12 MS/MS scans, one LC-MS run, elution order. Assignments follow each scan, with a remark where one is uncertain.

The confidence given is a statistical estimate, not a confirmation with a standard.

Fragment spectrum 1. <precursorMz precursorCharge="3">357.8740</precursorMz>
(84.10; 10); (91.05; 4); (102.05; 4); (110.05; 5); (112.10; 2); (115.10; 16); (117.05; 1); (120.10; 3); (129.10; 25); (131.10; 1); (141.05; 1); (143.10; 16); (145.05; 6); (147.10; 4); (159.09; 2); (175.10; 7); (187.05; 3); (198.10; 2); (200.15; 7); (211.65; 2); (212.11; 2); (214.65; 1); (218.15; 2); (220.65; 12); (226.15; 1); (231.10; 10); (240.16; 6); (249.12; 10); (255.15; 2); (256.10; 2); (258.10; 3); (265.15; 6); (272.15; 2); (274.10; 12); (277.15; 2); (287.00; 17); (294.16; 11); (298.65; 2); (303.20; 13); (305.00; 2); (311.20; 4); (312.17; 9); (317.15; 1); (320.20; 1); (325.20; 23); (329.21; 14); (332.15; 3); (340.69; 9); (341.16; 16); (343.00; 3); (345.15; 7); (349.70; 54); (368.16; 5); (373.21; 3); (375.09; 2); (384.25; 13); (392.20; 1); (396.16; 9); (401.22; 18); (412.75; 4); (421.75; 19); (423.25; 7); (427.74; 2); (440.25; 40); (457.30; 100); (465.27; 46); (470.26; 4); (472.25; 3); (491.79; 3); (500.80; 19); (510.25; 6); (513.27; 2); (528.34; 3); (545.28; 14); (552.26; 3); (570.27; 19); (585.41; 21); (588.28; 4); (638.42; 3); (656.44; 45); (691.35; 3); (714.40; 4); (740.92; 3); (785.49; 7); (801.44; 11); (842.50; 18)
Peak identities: y2 +AK (218.15) | y4 +PK[Methyl] (457.30) | y5 +K (585.41) | y6 +A (656.44) | y7 +E (785.49) | y8 +G (842.50) | y8^2 (421.75) | y9^2 +S (465.27) | y10^2 +A (500.80) | b9^2 (427.74) | y1-H2O (129.10) | y4-NH3^2 (220.65) | y7-H2O^2 (384.25) | y8-H2O^2 (412.75) | y10-H2O^2 (491.79) | internal-SGE (274.10)
Peptide candidates:
#1 AASGEAKPK[Methyl]AK | high, 85%
#2 something else | very low, 15%

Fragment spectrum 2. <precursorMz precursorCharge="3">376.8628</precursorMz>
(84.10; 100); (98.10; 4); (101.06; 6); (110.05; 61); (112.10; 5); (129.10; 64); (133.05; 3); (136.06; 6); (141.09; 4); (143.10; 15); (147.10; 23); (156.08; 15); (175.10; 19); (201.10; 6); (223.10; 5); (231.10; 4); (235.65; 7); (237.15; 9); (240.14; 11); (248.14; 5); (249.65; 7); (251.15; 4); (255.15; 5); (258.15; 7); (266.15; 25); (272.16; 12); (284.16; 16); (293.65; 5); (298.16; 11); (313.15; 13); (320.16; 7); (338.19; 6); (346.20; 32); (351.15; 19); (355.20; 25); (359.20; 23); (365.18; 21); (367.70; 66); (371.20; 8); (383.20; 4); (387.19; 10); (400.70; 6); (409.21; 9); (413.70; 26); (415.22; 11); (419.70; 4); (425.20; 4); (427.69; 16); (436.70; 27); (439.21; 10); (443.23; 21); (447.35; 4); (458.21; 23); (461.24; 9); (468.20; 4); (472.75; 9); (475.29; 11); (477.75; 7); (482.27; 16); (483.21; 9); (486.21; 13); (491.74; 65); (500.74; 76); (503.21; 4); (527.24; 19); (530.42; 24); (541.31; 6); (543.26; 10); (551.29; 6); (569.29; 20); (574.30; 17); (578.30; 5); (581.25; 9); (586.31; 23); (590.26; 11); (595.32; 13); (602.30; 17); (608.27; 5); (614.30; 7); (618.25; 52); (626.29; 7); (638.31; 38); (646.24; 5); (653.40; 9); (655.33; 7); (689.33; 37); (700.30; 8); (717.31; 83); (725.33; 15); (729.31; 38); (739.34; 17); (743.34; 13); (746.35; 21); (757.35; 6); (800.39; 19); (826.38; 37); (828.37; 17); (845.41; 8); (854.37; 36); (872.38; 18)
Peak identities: y4 (543.26) | y5 +A (614.30) | y6 +E (743.34) | y7^2 +K[Methyl] (443.23) | y8^2 +D (500.74) | b5 (586.31) | b6 +C[Carbamidomethyl] (746.35) | b7 +V (845.41) | b8^2 +H (491.74) | y6-H2O (725.33) | b5-NH3 (569.29) | b6-NH3 (729.31) | b7-NH3 (828.37)
Peptide candidates:
#1 KDK[Methyl]EAC[Carbamidomethyl]VHK | high, 85%
#2 something else | very low, 15%

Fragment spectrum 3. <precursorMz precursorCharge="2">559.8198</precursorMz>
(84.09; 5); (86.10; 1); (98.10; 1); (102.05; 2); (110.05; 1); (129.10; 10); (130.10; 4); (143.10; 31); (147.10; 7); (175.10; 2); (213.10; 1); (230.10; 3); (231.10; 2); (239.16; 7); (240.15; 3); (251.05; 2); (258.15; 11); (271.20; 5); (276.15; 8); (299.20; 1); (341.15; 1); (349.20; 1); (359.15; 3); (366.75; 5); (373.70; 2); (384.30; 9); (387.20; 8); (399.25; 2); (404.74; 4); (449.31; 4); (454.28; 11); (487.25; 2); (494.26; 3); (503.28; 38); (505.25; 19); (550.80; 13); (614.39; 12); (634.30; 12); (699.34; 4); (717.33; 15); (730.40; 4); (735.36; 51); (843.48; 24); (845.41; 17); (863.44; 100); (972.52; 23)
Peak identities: y2 +EK (276.15) | y4 +TQ (505.25) | y5 +E (634.30) | y6 +T (735.36) | y7 +K (863.44) | y8^2 +K[Methyl] (503.28) | b3 +LK[Methyl]K (384.30) | b5 +TE (614.39) | b7 +TQ (843.48) | b8 +E (972.52) | y2-H2O (258.15) | y3-NH3 (387.20) | y4-H2O (487.25) | y6-H2O (717.33) | y7-H2O (845.41) | y8-H2O^2 (494.26) | parent-H2O^2 (550.80) | internal-ETQ (359.15)
Peptide candidates:
#1 LK[Methyl]KTETQEK | high, 90%

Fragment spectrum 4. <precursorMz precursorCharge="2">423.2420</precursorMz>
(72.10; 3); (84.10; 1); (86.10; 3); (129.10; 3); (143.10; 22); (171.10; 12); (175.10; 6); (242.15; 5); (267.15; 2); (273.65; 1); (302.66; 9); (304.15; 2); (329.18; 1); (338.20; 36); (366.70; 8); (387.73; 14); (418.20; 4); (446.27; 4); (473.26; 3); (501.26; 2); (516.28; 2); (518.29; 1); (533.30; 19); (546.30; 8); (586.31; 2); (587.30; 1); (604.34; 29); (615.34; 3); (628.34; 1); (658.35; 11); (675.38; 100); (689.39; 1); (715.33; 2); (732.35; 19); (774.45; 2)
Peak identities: y3 +K[Methyl]ER (446.27) | y4 +S (533.30) | y4^2 (267.15) | y5 +A (604.34) | y6 +A (675.38) | y6^2 (338.20) | y7 +V (774.45) | y7^2 (387.73) | b3 +AVA (242.15) | y4-NH3 (516.28) | y6-NH3 (658.35) | y6-H2O^2 (329.18)
Peptide candidates:
#1 AVAASK[Methyl]ER | moderate, 80%
#2 AVAASKE[Methyl]R | very low, 10%
Same sequence; the site is what is uncertain.

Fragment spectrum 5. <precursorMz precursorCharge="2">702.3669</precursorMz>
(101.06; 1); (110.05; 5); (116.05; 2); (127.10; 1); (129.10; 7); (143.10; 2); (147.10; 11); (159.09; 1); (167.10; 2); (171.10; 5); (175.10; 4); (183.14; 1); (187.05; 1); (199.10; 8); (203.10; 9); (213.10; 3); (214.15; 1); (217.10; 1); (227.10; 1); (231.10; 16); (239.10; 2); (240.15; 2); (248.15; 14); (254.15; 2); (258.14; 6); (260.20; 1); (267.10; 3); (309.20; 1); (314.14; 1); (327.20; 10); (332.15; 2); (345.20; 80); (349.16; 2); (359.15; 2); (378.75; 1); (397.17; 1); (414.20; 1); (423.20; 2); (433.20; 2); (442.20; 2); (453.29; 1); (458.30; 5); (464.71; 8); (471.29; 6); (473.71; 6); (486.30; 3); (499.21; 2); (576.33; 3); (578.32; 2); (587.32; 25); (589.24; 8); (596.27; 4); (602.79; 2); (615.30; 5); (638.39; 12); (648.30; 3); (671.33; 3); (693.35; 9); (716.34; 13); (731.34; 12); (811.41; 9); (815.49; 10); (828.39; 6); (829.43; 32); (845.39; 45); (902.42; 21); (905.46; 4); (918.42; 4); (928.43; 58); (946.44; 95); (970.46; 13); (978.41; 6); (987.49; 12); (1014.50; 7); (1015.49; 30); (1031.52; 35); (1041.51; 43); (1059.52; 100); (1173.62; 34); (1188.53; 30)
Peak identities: y4 (458.30) | y7 +K[Methyl]NT (815.49) | y10 +TQE (1173.62) | y10^2 (587.32) | b2 +TE (231.10) | b3 +T (332.15) | b5 +QE (589.24) | b6 +K[Methyl] (731.34) | b7 +N (845.39) | b7^2 (423.20) | b8 +T (946.44) | b9 +L (1059.52) | y3-H2O (327.20) | y10-H2O^2 (578.32) | b4-H2O (442.20) | b7-H2O^2 (414.20) | b8-H2O (928.43) | b9-H2O (1041.51) | a9 (1031.52) | parent-H2O^2 (693.35) | internal-ETQ (359.15)
Peptide candidates:
#1 TETQEK[Methyl]NTLPTK | high, 90%

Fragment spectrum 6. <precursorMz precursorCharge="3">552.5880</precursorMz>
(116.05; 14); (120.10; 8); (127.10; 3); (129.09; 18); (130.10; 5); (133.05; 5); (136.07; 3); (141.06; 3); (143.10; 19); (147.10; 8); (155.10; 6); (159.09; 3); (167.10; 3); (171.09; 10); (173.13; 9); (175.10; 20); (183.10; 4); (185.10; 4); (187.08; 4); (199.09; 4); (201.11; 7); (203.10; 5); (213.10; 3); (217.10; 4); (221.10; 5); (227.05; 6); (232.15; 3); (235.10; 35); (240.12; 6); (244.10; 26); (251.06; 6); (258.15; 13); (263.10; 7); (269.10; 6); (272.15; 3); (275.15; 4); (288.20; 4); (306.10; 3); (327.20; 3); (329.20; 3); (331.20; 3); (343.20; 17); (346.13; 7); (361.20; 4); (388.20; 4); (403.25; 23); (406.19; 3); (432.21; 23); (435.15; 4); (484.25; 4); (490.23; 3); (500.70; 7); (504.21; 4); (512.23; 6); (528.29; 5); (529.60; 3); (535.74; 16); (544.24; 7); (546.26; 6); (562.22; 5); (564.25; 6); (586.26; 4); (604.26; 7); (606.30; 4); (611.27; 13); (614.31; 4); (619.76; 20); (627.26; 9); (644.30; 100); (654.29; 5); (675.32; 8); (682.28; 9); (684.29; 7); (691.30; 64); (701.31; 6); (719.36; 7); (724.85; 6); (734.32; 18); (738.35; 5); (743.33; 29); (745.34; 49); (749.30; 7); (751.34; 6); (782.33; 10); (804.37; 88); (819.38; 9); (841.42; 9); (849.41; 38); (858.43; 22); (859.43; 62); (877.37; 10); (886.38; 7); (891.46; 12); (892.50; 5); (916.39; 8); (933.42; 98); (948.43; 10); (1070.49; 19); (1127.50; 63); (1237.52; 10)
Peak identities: y3 +E[Carbamidomethyl]ER (490.23) | y4 +N (604.26) | y5 +S (691.30) | y6 +L (804.37) | y7 +E (933.42) | y8 +H (1070.49) | y8^2 (535.74) | y9 +G (1127.50) | y9^2 (564.25) | y12^2 +TEQ (743.33) | y4-H2O (586.26) | y7-NH3 (916.39) | y10-NH3^2 (619.76) | y11-NH3^2 (684.29) | y12-H2O^2 (734.32) | b5-NH3 (512.23) | b9-NH3 (948.43)
Peptide candidates:
#1 AVTEQGHELSNE[Carbamidomethyl]ER | low, 40%
#2 AVTEQGHELSNEE[Carbamidomethyl]R | very low, 35%
#3 something else | very low, 25%
Same sequence; the site is what is uncertain.

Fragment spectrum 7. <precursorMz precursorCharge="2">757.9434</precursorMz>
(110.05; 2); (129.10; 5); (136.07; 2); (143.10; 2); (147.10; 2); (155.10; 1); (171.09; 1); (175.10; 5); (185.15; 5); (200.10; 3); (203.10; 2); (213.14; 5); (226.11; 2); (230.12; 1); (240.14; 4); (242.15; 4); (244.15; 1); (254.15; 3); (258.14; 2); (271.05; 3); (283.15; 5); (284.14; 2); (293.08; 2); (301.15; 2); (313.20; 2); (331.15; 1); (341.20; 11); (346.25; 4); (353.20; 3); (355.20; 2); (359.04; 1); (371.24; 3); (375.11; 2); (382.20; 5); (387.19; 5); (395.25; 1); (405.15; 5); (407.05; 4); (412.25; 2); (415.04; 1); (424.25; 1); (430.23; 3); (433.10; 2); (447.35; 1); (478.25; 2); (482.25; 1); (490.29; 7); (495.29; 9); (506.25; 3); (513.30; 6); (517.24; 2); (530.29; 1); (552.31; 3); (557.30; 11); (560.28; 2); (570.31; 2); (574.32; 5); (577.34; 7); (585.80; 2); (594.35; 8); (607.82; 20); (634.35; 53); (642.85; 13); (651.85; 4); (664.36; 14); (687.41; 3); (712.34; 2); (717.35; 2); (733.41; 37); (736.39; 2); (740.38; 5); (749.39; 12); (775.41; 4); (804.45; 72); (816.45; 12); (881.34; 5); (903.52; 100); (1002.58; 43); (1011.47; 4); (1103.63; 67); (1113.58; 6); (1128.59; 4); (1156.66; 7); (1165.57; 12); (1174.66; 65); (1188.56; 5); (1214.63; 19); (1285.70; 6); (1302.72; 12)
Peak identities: y5 (490.29) | y7 +GS (634.35) | y8 +V (733.41) | y9 +A (804.45) | y10 +V (903.52) | y11 +V (1002.58) | y12 +T (1103.63) | y13 +A (1174.66) | y14 +Q (1302.72) | b4 (412.25) | b5 +T (513.30) | y13-H2O (1156.66) | y14-NH3 (1285.70) | b5-H2O (495.29) | b6-H2O (594.35) | internal-QA (200.10) | internal-LQ (242.15) | internal-QAT (301.15)
Peptide candidates:
#1 VLQATVVAVGSGSK[Methyl]GK | moderate, 80%
#2 VLQATVVAVGSGSKGK[Methyl] | very low, 5%
#3 something else | very low, 15%
Same sequence; the site is what is uncertain.

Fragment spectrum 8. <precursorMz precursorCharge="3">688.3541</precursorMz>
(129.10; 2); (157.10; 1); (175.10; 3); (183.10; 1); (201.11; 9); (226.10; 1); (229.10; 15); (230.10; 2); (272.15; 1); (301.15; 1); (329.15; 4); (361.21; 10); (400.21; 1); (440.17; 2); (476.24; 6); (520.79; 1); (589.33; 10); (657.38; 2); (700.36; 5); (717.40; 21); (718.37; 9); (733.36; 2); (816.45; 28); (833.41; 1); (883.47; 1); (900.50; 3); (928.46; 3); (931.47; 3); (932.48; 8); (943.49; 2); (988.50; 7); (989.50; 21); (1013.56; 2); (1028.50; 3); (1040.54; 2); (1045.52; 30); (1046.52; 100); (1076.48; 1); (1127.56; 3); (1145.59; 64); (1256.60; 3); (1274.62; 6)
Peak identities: y5 (589.33) | b6 (718.37)
Peptide candidates:
#1 [Carbamidomethyl]-SKFANLNEQAARSTEAIR | very low, 25%
#2 SK[Carbamidomethyl]FANLNEQAARSTEAIR | very low, 5%
#3 something else | moderate, 70%
Same sequence; the site is what is uncertain.

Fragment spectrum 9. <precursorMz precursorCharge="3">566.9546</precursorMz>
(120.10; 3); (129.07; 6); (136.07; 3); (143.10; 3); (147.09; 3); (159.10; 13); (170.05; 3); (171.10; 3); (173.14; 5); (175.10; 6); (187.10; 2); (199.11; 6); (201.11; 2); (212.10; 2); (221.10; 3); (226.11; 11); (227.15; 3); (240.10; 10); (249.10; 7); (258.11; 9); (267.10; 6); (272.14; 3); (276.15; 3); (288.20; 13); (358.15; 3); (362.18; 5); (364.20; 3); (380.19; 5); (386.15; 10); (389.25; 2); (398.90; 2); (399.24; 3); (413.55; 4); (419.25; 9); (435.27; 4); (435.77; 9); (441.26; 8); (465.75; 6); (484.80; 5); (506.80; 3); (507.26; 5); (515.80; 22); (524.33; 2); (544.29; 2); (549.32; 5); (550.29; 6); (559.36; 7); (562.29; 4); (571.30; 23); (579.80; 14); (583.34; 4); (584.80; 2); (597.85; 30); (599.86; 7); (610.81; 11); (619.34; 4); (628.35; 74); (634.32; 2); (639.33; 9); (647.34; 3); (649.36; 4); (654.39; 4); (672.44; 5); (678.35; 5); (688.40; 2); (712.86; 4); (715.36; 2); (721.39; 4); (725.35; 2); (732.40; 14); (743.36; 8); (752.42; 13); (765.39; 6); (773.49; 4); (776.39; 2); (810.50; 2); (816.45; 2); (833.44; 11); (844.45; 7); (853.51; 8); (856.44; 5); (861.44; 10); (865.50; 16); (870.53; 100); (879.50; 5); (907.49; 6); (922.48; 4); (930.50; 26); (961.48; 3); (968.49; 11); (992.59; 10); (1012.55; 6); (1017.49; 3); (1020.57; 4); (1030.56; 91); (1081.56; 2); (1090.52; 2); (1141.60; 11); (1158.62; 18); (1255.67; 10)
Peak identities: y2 +IR (288.20) | y4 +K[Methyl]E (559.36) | y5 +I (672.44) | y6 +T (773.49) | y7 +P (870.53) | y7^2 (435.77) | y8 +C[Carbamidomethyl] (1030.56) | y8^2 (515.80) | y9 +Q (1158.62) | y10 +P (1255.67) | y10^2 (628.35) | y11^2 +W (721.39) | b2 +EQ (258.11) | y3-H2O (399.24) | y7-NH3 (853.51) | y8-H2O (1012.55) | y9-NH3 (1141.60) | y9-NH3^2 (571.30) | y10-H2O^2 (619.34) | internal-PT (199.11) | internal-PQC[Carbamidomethyl] (386.15) | internal-PTIK[Methyl]E (583.34)
Peptide candidates:
#1 EQWPQC[Carbamidomethyl]PTIK[Methyl]EIR | high, 85%
#2 something else | very low, 15%

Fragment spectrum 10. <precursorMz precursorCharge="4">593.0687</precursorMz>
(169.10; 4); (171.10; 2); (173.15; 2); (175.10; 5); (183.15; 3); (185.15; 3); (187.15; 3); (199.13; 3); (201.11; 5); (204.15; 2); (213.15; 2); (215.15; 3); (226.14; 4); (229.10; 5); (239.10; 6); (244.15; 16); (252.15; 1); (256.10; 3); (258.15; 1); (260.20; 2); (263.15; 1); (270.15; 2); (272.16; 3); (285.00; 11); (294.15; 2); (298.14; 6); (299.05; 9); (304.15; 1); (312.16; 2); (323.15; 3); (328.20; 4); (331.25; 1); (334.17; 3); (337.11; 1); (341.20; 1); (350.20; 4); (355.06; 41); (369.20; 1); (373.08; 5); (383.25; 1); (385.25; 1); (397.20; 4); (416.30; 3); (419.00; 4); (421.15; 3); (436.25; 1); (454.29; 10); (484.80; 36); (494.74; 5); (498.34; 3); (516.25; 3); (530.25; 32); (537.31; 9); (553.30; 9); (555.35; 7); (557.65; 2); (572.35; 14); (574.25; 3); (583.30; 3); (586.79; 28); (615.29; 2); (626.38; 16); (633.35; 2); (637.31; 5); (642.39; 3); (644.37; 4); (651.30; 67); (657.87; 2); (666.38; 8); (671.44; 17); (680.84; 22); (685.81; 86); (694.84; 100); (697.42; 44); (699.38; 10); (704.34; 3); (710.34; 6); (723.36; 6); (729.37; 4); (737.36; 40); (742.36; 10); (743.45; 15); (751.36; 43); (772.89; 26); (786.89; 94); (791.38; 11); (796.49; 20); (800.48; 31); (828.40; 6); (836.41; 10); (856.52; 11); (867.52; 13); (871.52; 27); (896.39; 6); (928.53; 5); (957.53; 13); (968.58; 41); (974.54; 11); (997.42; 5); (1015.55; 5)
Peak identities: y5 (555.35) | y6 +A (626.38) | y7 +A (697.42) | y8 +V (796.49) | y9 +A (867.52) | b6 (699.38) | b6^2 (350.20) | b8^2 +EC[Carbamidomethyl] (494.74) | b9^2 +A (530.25) | b10^2 +I (586.79) | b11^2 +E (651.30) | b12^2 +S (694.84) | b13^2 +I (751.36) | b14^2 +A (786.89) | b15^2 +V (836.41) | b6-H2O^2 (341.20) | b13-H2O^2 (742.36) | internal-SIA (272.16)
Peptide candidates:
#1 IRRGTDEC[Carbamidomethyl]AIESIAVAATPIPK picked at isotope +1 | very high, 99%

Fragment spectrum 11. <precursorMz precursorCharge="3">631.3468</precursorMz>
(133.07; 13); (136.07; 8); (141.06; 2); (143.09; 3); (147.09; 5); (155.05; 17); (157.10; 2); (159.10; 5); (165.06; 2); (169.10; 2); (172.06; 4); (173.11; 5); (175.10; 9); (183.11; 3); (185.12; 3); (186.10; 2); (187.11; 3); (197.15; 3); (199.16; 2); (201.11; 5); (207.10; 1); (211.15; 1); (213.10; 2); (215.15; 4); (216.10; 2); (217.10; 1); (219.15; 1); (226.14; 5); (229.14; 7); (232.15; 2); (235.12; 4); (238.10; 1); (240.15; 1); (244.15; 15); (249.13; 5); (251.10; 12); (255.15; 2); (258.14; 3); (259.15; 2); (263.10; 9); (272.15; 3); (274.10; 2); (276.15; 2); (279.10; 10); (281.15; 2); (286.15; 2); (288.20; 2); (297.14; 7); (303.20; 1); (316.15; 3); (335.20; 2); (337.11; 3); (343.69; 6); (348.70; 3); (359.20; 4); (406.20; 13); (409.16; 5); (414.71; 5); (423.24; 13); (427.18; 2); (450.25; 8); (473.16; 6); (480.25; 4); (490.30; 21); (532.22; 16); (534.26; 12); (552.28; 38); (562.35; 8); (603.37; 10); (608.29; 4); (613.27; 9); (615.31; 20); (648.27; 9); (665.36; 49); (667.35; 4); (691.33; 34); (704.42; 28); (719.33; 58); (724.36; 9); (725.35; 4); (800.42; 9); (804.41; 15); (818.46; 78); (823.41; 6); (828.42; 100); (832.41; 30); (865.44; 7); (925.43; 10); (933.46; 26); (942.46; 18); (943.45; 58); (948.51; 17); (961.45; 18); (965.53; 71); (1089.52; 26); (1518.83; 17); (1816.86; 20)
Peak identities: y4 (490.30) | y5 +I (603.37) | y6 +T (704.42) | y7 +N (818.46) | y8 +F (965.53) | b5 (615.31) | b7 +VN (828.42) | b7^2 (414.71) | y3-H2O (359.20) | y8-NH3 (948.51) | b7-NH3^2 (406.20) | b14-NH3^2 (800.42) | internal-GTD (274.10)
Peptide candidates:
#1 [Carbamidomethyl]-RKGTDVNVFNTILTTR | very low, 35%
#2 RK[Carbamidomethyl]GTDVNVFNTILTTR | very low, 25%
#3 RKGTD[Carbamidomethyl]VNVFNTILTTR | very low, 15%
#4 something else | very low, 25%
Same sequence; the site is what is uncertain.

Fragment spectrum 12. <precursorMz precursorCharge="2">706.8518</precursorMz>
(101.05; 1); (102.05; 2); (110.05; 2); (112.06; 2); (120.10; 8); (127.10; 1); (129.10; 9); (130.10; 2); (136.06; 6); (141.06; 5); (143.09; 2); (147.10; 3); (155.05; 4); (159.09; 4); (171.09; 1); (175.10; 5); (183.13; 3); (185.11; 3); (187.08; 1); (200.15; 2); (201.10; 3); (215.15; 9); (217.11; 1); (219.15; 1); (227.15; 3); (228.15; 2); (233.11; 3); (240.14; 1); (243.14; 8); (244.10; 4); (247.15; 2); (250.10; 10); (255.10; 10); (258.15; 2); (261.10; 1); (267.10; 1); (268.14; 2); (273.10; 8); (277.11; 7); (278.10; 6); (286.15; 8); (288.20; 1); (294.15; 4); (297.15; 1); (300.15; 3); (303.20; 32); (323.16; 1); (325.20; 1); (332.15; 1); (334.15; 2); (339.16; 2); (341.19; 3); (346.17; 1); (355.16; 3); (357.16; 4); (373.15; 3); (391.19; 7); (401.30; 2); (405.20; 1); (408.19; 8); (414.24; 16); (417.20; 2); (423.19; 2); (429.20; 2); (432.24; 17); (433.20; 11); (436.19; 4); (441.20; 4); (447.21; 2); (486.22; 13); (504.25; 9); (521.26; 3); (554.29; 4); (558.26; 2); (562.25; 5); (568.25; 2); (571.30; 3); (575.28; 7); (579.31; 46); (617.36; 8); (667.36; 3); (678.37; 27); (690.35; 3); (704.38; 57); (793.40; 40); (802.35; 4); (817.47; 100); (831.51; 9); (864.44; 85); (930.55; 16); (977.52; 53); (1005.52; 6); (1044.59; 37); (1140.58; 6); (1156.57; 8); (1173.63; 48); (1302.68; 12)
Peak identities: y2 +K[Formyl]K (303.20) | y3 +E (432.24) | y4 +F (579.31) | y5 +V (678.37) | y6 +D (793.40) | y7 +A (864.44) | y8 +L (977.52) | y9 +Y (1140.58) | internal-LAD (300.15)
Peptide candidates:
#1 GTNYLADVFEK[Formyl]K | moderate, 65%
#2 GTNYLADVFEKK[Formyl] | very low, 25%
Same sequence; the site is what is uncertain.

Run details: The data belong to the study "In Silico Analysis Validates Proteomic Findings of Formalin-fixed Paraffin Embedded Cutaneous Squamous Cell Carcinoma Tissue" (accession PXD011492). The material is from Homo sapiens. Conditions of this sample: material: skin tissue, formalin-fixed paraffin-embedded, laser-capture microdissected; clinical group: cutaneous squamous cell carcinoma tumor. Cleaved with trypsin. The instrument was LTQ Orbitrap.